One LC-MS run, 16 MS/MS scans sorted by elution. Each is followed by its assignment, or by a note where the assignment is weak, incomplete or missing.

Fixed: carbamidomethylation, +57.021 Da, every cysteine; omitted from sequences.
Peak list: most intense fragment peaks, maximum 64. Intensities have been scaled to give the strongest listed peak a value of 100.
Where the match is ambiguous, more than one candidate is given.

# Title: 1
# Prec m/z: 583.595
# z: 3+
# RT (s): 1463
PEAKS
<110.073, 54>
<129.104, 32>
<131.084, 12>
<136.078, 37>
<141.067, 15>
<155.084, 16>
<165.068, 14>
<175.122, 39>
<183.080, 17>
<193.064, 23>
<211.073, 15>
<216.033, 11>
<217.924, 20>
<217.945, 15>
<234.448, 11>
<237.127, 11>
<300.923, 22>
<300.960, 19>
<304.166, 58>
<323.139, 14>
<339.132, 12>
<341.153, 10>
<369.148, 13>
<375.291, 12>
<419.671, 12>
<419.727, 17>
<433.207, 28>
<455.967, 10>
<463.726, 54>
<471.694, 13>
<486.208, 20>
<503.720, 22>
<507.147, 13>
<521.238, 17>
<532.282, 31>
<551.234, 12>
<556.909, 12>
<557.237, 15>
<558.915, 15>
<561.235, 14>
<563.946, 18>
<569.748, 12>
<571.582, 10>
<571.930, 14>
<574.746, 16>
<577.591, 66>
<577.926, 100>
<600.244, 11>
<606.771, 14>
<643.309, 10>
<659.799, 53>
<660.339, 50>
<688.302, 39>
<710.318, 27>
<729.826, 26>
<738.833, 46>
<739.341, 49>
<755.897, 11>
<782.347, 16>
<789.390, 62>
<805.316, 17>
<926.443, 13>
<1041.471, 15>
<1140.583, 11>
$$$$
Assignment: none found
Observed mass: 1747.763 Da

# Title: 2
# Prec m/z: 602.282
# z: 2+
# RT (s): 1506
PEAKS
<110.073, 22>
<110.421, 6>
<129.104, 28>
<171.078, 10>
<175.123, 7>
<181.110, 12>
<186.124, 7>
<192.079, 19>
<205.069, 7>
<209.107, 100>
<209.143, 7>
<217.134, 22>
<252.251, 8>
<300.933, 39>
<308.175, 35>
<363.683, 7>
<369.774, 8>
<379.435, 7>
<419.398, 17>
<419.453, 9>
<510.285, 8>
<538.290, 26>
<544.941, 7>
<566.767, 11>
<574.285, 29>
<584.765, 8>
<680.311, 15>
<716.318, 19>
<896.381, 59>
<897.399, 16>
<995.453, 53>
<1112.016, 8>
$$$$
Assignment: AHVTDYSN(-17.03)ASR
Estimated confidence: very low, 35%
Lower-ranked matches: other - medium, 65%
Observed mass: 1202.549 Da
Fragment ions:
| m/z | ion |
|---|---|
| 175.12 | y1 |
| 680.31 | y6 |
| 896.38 | y8 |
| 995.45 | y9 |
| 566.77 | y10++ |
| 209.11 | b2 |
| 308.18 | b3 |
| 181.11 | a2 |
| 110.07 | immonium H |

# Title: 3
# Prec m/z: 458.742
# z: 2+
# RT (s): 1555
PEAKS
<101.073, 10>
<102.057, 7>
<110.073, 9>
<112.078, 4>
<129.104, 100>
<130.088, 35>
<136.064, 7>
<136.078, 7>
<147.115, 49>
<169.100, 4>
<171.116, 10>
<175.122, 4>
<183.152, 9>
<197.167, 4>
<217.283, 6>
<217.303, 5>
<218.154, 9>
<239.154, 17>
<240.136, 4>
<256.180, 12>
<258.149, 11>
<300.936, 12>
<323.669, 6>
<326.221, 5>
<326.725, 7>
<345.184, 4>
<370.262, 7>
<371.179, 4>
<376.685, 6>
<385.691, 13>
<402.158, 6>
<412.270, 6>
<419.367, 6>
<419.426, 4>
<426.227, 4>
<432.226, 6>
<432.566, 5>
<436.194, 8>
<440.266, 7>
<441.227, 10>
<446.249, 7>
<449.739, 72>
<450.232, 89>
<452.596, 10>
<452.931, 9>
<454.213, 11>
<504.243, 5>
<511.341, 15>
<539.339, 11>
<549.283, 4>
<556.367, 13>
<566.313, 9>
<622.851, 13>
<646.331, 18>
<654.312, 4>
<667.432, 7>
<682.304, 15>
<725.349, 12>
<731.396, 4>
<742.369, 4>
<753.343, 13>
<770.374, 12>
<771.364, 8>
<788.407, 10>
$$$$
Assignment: QGERPMAK
Estimated confidence: high, 99%
Formula: C37H65N13O12S
Calculated monoisotopic mass: 915.4596 Da
Share of listed intensity explained: 55%
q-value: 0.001
Observed mass: 915.469 Da
Fragment ions:
| m/z | ion |
|---|---|
| 147.12 | y1 |
| 218.15 | y2 |
| 446.25 | y4 |
| 731.40 | y6 |
| 770.37 | b7 |
| 385.69 | b7++ |
| 129.10 | y1-H2O |
| 130.09 | y1-NH3 |
| 454.21 | b4-NH3 |
| 682.30 | b6-NH3 |
| 753.34 | b7-NH3 |
| 376.69 | b7-H2O++ |
| 101.07 | a1 |
| 449.74 | precursor-H2O++ |
| 450.23 | precursor-NH3++ |
| 102.06 | immonium E |

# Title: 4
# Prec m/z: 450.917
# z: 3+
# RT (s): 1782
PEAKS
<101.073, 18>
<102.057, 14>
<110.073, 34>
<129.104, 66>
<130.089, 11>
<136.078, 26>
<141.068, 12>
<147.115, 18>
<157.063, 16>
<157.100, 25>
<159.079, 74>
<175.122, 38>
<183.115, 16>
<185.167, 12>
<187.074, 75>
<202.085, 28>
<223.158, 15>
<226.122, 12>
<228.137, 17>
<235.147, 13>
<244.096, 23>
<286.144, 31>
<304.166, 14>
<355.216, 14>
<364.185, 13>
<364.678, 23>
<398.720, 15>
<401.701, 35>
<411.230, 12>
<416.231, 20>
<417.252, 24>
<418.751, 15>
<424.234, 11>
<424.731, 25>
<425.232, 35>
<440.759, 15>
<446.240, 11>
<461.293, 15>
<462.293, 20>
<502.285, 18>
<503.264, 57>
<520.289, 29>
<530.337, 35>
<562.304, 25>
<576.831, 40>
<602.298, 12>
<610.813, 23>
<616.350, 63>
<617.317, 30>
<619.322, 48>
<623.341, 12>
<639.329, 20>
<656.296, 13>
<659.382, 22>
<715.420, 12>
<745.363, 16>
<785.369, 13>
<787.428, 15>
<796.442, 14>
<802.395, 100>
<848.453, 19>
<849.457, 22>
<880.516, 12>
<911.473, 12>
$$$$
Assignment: LNNELNRPVD(-18.01)GK
Estimated confidence: very low, 35%
Lower-ranked matches: other - medium, 65%
Observed mass: 1349.729 Da
Fragment ions:
| m/z | ion |
|---|---|
| 147.12 | y1 |
| 880.52 | y8 |
| 440.76 | y8++ |
| 562.30 | y10++ |
| 619.32 | y11++ |
| 228.14 | b2 |
| 129.10 | y1-H2O |
| 130.09 | y1-NH3 |
| 610.81 | y11-NH3++ |
| 102.06 | immonium E |

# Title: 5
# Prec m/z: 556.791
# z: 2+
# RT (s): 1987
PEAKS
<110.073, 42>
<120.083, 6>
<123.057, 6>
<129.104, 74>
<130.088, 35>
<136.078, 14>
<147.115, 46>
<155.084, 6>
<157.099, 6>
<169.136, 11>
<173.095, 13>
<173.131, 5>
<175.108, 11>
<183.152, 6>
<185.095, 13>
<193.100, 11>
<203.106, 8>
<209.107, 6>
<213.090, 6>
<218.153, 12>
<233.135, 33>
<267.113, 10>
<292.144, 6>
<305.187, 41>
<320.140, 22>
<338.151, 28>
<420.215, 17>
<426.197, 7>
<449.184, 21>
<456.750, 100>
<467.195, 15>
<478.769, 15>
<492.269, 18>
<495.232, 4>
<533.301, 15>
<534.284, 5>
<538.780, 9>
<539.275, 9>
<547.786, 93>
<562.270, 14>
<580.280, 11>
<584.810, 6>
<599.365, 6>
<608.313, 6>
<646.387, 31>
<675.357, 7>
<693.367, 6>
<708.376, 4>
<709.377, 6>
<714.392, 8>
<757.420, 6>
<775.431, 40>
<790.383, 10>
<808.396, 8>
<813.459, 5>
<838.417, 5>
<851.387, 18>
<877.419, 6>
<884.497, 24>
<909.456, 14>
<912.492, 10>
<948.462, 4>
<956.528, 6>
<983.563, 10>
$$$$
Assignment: EAHELIDSAK
Estimated confidence: high, 99%
Formula: C47H77N13O18
Calculated monoisotopic mass: 1111.5510 Da
Share of listed intensity explained: 71%
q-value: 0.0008
Observed mass: 1111.567 Da
Fragment ions:
| m/z | ion |
|---|---|
| 147.12 | y1 |
| 218.15 | y2 |
| 305.19 | y3 |
| 420.22 | y4 |
| 533.30 | y5 |
| 646.39 | y6 |
| 775.43 | y7 |
| 912.49 | y8 |
| 456.75 | y8++ |
| 492.27 | y9++ |
| 338.15 | b3 |
| 467.20 | b4 |
| 580.28 | b5 |
| 693.37 | b6 |
| 808.40 | b7 |
| 129.10 | y1-H2O |
| 130.09 | y1-NH3 |
| 757.42 | y7-H2O |
| 320.14 | b3-H2O |
| 449.18 | b4-H2O |
| 562.27 | b5-H2O |
| 675.36 | b6-H2O |
| 790.38 | b7-H2O |
| 877.42 | b8-H2O |
| 948.46 | b9-H2O |
| 173.10 | a2 |
| 547.79 | precursor-H2O++ |
| 209.11 | internal AH |
| 267.11 | internal HE |
| 110.07 | immonium H |

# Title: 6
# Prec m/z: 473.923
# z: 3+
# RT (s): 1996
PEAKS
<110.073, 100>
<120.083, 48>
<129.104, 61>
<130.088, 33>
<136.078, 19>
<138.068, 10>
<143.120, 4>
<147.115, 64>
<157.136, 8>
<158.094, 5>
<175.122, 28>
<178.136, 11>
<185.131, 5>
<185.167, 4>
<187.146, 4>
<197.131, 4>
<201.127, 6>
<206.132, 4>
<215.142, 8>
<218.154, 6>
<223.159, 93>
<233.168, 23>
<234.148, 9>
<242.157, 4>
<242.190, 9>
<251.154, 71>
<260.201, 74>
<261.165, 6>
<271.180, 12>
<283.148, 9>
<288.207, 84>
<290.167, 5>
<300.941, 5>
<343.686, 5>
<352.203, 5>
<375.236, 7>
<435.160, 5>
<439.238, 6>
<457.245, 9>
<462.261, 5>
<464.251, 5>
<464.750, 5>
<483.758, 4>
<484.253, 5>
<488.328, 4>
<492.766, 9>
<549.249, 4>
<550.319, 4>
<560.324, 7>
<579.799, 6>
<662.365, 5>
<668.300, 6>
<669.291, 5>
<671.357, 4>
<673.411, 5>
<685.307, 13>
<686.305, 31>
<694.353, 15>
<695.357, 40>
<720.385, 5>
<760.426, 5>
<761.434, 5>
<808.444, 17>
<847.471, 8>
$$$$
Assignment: FISSHSASVNEIK selected as M+1
Estimated confidence: medium, 80%
Lower-ranked matches: other - very low, 20%
Observed mass: 1418.747 Da (M+1 peak)
Fragment ions:
| m/z | ion |
|---|---|
| 147.12 | y1 |
| 260.20 | y2 |
| 760.43 | y7 |
| 847.47 | y8 |
| 492.77 | y9++ |
| 579.80 | y11++ |
| 261.17 | b2 |
| 129.10 | y1-H2O |
| 130.09 | y1-NH3 |
| 242.19 | y2-H2O |
| 483.76 | y9-H2O++ |
| 484.25 | y9-NH3++ |
| 233.17 | a2 |
| 110.07 | immonium H |
| 120.08 | immonium F |
| 761.43 | y7 13C |

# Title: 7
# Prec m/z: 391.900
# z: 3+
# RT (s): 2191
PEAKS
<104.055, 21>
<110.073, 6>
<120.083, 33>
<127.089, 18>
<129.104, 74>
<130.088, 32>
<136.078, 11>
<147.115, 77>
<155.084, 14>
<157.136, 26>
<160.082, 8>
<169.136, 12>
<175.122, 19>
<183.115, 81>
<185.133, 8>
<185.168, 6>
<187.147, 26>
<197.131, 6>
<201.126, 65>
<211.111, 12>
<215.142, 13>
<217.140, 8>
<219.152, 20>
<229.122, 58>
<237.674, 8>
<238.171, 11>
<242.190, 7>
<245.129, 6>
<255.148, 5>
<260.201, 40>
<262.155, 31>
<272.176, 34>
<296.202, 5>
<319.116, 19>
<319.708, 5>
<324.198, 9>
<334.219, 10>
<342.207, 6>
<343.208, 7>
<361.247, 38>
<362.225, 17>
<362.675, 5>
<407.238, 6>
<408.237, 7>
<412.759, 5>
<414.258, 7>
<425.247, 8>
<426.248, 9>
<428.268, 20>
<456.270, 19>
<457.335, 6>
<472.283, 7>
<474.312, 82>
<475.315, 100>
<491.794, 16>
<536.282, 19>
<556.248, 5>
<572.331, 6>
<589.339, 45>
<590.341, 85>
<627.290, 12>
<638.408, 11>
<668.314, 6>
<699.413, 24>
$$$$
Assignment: MTIKPVENIK selected as M+1
Estimated confidence: low, 45%
Lower-ranked matches: other - low, 55%
Observed mass: 1172.678 Da (M+1 peak)
Fragment ions:
| m/z | ion |
|---|---|
| 147.12 | y1 |
| 260.20 | y2 |
| 699.41 | y6 |
| 414.26 | y7++ |
| 130.09 | y1-NH3 |
| 456.27 | b4-H2O |
| 104.06 | immonium M |

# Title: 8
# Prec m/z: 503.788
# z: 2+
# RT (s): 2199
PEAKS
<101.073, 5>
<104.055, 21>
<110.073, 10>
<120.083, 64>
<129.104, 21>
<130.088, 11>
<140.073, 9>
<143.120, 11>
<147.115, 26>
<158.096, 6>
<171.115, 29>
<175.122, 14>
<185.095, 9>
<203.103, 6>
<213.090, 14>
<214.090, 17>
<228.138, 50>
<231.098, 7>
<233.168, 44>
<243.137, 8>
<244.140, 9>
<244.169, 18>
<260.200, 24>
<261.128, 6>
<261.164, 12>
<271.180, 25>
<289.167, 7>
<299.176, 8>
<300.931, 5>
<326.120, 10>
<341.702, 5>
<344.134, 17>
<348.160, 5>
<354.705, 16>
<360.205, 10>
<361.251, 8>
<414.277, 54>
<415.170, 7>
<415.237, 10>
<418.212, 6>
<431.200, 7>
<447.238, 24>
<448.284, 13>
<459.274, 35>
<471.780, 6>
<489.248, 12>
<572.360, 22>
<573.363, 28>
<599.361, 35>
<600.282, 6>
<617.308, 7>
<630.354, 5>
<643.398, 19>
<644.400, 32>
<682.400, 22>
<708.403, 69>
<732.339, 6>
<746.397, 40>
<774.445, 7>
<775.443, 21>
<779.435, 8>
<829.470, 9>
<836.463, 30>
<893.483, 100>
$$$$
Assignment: IGGAPYSTLK
Estimated confidence: high, 99%
Formula: C46H75N11O14
Calculated monoisotopic mass: 1005.5495 Da
Share of listed intensity explained: 38%
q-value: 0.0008
Observed mass: 1005.561 Da
Fragment ions:
| m/z | ion |
|---|---|
| 147.12 | y1 |
| 260.20 | y2 |
| 361.25 | y3 |
| 448.28 | y4 |
| 708.40 | y6 |
| 354.71 | y6++ |
| 779.44 | y7 |
| 836.46 | y8 |
| 893.48 | y9 |
| 171.12 | b2 |
| 228.14 | b3 |
| 299.18 | b4 |
| 129.10 | y1-H2O |
| 130.09 | y1-NH3 |
| 143.12 | a2 |
| 271.18 | a4 |
| 348.16 | internal PYS |

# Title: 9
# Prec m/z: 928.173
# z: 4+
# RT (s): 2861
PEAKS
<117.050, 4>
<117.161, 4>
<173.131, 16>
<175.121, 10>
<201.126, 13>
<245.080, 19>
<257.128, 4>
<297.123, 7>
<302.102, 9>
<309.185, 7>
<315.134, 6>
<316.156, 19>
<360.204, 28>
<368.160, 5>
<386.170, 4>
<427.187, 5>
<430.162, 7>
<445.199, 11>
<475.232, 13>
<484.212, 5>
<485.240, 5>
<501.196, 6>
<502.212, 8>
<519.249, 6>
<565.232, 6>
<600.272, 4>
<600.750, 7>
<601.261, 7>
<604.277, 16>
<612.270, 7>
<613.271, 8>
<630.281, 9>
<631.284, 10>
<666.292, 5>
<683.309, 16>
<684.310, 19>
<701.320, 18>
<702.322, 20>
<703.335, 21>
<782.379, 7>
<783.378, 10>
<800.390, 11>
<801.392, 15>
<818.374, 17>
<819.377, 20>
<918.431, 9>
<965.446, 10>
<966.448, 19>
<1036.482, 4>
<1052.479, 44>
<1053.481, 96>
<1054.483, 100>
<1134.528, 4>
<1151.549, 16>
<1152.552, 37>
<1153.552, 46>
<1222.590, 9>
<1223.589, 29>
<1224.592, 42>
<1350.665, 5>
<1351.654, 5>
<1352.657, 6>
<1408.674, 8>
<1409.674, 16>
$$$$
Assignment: no peptide assigned
Observed mass: 3708.663 Da

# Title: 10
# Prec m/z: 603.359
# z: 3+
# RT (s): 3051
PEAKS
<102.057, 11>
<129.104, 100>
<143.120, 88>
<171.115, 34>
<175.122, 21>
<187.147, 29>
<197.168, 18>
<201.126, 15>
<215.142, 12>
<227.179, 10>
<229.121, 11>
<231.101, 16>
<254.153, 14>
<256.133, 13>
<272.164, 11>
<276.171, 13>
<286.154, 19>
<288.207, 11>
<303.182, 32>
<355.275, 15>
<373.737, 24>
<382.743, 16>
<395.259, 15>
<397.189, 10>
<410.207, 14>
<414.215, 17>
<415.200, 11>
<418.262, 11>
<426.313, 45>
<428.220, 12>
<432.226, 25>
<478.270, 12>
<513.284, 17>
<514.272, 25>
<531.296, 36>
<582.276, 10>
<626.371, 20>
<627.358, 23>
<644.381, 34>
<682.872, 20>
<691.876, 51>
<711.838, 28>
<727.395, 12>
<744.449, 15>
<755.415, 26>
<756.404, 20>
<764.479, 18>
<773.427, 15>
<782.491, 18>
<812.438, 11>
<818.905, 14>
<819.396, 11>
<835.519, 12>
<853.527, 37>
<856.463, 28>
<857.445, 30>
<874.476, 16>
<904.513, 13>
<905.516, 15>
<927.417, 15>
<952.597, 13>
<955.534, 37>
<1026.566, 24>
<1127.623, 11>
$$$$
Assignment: KLLAPGTTAVT(-18.01)ELVEQR
Estimated confidence: medium, 80%
Lower-ranked matches: KLLAPGTTAVTE(-18.01)LVEQR - very low, 5%
Same sequence; the site is what is uncertain.
Observed mass: 1807.055 Da
Fragment ions (best match):
| m/z | ion |
|---|---|
| 175.12 | y1 |
| 303.18 | y2 |
| 432.23 | y3 |
| 531.30 | y4 |
| 644.38 | y5 |
| 773.43 | y6 |
| 856.46 | y7 |
| 955.53 | y8 |
| 478.27 | y8++ |
| 1026.57 | y9 |
| 1127.62 | y10 |
| 691.88 | y13++ |
| 727.40 | y14++ |
| 355.28 | b3 |
| 426.31 | b4 |
| 782.49 | b8 |
| 853.53 | b9 |
| 952.60 | b10 |
| 286.15 | y2-NH3 |
| 414.22 | y3-H2O |
| 415.20 | y3-NH3 |
| 513.28 | y4-H2O |
| 514.27 | y4-NH3 |
| 626.37 | y5-H2O |
| 627.36 | y5-NH3 |
| 755.42 | y6-H2O |
| 756.40 | y6-NH3 |
| 682.87 | y13-H2O++ |
| 764.48 | b8-H2O |
| 382.74 | b8-H2O++ |
| 835.52 | b9-H2O |
| 418.26 | b9-H2O++ |
| 143.12 | internal AV-CO |
| 171.12 | internal AV |
| 201.13 | internal VE-CO |
| 227.18 | internal LL |
| 229.12 | internal VE |
| 254.15 | internal AVT(-18.01) |
| 256.13 | internal PGT |
| 272.16 | internal TAV |
| 428.22 | internal PGTTA |
| 102.06 | immonium E |

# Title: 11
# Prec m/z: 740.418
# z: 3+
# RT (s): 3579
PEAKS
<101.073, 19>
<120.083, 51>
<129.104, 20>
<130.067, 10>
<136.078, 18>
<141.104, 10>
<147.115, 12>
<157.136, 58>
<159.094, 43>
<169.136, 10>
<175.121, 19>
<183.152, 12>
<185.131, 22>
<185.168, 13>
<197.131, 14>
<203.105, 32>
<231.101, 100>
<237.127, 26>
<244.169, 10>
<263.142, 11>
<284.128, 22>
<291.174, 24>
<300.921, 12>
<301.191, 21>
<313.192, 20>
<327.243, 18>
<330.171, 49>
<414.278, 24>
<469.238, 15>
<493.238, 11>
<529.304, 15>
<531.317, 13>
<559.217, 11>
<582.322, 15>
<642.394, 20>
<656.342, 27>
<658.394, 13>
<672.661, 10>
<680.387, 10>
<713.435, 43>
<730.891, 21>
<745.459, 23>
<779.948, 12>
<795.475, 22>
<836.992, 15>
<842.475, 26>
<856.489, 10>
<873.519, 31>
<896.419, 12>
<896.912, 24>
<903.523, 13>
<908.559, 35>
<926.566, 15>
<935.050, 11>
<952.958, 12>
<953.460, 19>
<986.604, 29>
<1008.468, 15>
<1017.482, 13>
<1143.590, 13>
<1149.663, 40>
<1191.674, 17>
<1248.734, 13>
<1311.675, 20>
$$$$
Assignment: KVVPIT(+27.99)EIPADWEALDIGPK
Estimated confidence: fairly high, 85%
Lower-ranked matches: other - very low, 15%
Formula: C103H163N23O31
Calculated monoisotopic mass: 2218.1885 Da
Share of listed intensity explained: 33%
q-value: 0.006
Observed mass: 2218.232 Da
Fragment ions:
| m/z | ion |
|---|---|
| 147.12 | y1 |
| 244.17 | y2 |
| 301.19 | y3 |
| 414.28 | y4 |
| 529.30 | y5 |
| 642.39 | y6 |
| 713.44 | y7 |
| 842.48 | y8 |
| 1143.59 | y10 |
| 1311.68 | y12 |
| 656.34 | y12++ |
| 327.24 | b3 |
| 795.48 | b7 |
| 908.56 | b8 |
| 1191.67 | b11 |
| 129.10 | y1-H2O |
| 680.39 | b12-H2O++ |
| 284.13 | internal PAD |
| 469.24 | internal PIT(+27.99)E |
| 582.32 | internal PIT(+27.99)EI |
| 159.09 | immonium W |

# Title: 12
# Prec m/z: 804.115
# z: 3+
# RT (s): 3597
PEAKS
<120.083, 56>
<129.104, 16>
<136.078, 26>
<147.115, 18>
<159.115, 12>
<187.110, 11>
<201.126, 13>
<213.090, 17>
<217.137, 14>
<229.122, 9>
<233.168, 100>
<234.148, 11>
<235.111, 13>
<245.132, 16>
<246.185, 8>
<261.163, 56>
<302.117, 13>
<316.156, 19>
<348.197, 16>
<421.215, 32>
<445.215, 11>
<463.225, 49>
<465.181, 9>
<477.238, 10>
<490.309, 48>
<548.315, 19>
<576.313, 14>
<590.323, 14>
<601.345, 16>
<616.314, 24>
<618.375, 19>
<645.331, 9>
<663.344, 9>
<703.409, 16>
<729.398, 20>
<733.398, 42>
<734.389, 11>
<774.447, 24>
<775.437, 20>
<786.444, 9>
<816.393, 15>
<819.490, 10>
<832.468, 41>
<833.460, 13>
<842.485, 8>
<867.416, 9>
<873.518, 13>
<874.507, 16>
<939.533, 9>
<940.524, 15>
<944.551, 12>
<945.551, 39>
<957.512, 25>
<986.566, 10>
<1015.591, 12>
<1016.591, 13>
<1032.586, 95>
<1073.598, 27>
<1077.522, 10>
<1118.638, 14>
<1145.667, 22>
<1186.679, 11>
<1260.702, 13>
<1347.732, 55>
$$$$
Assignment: KPTQVGLN(+0.98)TPDLEAAVALINESK selected as M+1
Estimated confidence: medium, 70%
Lower-ranked matches: KPTQ(+0.98)VGLNTPDLEAAVALINESK selected as M+1 - very low, 15%; KPTQVGLNTPDLEAAVALINESK selected as M+2 - very low, 5%
A deamidated peptide is hard to tell from a heavier isotope of the unmodified one.
Observed mass: 2409.323 Da (M+1 peak)
Fragment ions (best match):
| m/z | ion |
|---|---|
| 147.12 | y1 |
| 234.15 | y2 |
| 477.24 | y4 |
| 590.32 | y5 |
| 703.41 | y6 |
| 774.45 | y7 |
| 873.52 | y8 |
| 944.55 | y9 |
| 1015.59 | y10 |
| 940.52 | b9 |
| 733.40 | b14++ |
| 129.10 | y1-H2O |
| 945.55 | y9 13C |
| 1016.59 | y10 13C |

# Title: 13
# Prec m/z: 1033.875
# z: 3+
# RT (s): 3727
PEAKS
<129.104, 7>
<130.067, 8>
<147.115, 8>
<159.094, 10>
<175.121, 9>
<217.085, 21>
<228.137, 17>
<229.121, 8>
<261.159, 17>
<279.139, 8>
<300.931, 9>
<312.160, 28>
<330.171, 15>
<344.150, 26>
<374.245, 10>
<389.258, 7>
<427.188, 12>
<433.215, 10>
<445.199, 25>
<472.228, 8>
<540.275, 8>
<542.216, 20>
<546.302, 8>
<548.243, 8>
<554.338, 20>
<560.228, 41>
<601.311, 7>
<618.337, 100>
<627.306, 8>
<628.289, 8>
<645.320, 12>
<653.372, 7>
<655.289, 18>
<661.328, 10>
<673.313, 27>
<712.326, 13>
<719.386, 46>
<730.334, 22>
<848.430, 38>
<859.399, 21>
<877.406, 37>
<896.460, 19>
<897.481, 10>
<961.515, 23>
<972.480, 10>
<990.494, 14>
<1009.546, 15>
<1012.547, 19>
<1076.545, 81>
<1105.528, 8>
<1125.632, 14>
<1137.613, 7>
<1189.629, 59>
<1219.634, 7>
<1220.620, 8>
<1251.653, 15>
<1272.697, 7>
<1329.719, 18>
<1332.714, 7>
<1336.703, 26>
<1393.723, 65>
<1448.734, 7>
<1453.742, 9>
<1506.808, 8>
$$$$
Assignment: VQLGLADAHGDAAIDWTLNQLNETYTLR selected as M+1
Estimated confidence: fairly high, 90%
Formula: C136H212N38O45
Calculated monoisotopic mass: 3097.5469 Da
Share of listed intensity explained: 11%
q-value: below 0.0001
Observed mass: 3098.603 Da (M+1 peak)
Fragment ions:
| m/z | ion |
|---|---|
| 175.12 | y1 |
| 389.26 | y3 |
| 653.37 | y5 |
| 896.46 | y7 |
| 1009.55 | y8 |
| 1137.61 | y9 |
| 1251.65 | y10 |
| 228.14 | b2 |
| 1219.63 | b13 |
| 1332.71 | b14 |
| 601.31 | b13-H2O++ |
| 1453.74 | b27-H2O++ |
| 159.09 | immonium W |

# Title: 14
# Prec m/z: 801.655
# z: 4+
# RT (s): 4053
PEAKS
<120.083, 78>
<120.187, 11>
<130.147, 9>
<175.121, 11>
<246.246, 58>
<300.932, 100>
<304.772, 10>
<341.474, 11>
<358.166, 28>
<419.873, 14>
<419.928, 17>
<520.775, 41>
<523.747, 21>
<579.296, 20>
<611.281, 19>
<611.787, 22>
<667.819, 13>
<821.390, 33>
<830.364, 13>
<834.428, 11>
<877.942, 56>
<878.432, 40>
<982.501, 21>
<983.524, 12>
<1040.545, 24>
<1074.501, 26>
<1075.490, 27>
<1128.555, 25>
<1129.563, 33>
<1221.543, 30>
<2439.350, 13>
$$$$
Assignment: AAEEKGEDPFFLILDELEDPHNLGSIM(+15.99)R selected as M+2
Estimated confidence: fairly high, 90%
Formula: C141H217N35O48S
Calculated monoisotopic mass: 3200.5336 Da
Share of listed intensity explained: 55%
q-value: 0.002
Observed mass: 3202.591 Da (M+2 peak)
Fragment ions:
| m/z | ion |
|---|---|
| 175.12 | y1 |
| 579.30 | y5 |
| 1040.55 | y9 |
| 520.78 | y9++ |
| 821.39 | y14++ |
| 877.94 | y15++ |
| 358.17 | b7++ |
| 830.36 | b8 |
| 1074.50 | b10 |
| 1221.54 | b11 |
| 611.28 | b11++ |
| 667.82 | b12++ |
| 982.50 | y17-NH3++ |
| 1129.56 | y19-NH3++ |
| 120.08 | immonium F |
| 611.79 | b11++ 13C |

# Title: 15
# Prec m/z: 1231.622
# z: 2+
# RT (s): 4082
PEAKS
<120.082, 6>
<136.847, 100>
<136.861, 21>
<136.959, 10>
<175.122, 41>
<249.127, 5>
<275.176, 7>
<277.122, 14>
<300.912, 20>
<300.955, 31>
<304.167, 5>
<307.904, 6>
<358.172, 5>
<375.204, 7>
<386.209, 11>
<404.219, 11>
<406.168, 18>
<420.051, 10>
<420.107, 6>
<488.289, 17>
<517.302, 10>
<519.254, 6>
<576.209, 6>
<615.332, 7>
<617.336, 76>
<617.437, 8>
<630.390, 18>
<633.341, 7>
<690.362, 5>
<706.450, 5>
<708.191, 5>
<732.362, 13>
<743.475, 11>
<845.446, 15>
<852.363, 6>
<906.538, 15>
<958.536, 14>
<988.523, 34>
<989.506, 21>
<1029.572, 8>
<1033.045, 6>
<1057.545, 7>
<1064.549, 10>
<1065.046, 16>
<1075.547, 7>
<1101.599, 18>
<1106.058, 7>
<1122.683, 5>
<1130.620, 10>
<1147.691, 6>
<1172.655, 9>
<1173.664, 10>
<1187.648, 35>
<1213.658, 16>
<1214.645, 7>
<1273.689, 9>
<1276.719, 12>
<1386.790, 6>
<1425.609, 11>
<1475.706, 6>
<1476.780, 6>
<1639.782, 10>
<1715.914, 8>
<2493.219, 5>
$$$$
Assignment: MTTPSM(+15.99)EDYIEQIYLLIEQK selected as M+1
Estimated confidence: fairly high, 85%
Lower-ranked matches: other - very low, 15%
Formula: C109H173N23O37S2
Calculated monoisotopic mass: 2460.1804 Da
Share of listed intensity explained: 15%
Observed mass: 2461.229 Da (M+1 peak)
Fragment ions:
| m/z | ion |
|---|---|
| 275.18 | y2 |
| 404.22 | y3 |
| 517.30 | y4 |
| 630.39 | y5 |
| 743.48 | y6 |
| 906.54 | y7 |
| 1147.69 | y9 |
| 1276.72 | y10 |
| 1064.55 | y17++ |
| 386.21 | y3-H2O |
| 1106.06 | y18-H2O++ |
| 1065.05 | y17++ 13C |

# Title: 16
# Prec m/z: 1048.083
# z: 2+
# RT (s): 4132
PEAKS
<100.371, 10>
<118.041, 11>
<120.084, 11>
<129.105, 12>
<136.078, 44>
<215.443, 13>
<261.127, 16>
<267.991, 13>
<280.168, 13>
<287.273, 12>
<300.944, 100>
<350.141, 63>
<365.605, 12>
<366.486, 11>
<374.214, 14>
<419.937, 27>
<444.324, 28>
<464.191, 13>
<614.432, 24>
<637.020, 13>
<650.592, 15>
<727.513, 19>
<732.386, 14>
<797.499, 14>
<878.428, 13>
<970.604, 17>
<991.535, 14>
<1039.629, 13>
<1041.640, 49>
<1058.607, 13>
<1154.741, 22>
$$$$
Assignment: GEYVYESLLANEIGLALIK
Estimated confidence: fairly high, 90%
Formula: C97H155N21O30
Calculated monoisotopic mass: 2094.1249 Da
Share of listed intensity explained: 42%
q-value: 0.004
Observed mass: 2094.151 Da
Fragment ions:
| m/z | ion |
|---|---|
| 444.32 | y4 |
| 614.43 | y6 |
| 727.51 | y7 |
| 970.60 | y9 |
| 1041.64 | y10 |
| 1154.74 | y11 |
| 350.14 | b3 |
| 129.11 | y1-H2O |
| 136.08 | immonium Y |

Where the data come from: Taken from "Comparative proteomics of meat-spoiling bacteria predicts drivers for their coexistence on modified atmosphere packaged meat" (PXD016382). Recorded for this sample: material: bacterial cells; medium: meat simulation medium; time: exponential growth phase. Cleaved with trypsin. Instrument = Q Exactive HF-X; fragmentation = HCD.